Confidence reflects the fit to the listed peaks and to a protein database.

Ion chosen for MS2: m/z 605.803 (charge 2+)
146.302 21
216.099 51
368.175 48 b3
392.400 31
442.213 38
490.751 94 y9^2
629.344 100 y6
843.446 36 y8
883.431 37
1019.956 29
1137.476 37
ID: MVHVDPDGGRK (90%)
Chemical formula: C50H83N17O16S; Calculated mass: 1209.5924 Da; Bonds covered: 3 of 10; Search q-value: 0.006; Neutral mass: 1209.591 Da; Stretches of unproven order: M1-V2, V4-D5, P6-K11

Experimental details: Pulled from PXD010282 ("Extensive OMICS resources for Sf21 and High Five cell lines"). Organisms in this study: Spodoptera frugiperda and Trichoplusia ni. The protease used was trypsin. Fragments with a clear isotope pattern were recalculated as singly charged ions.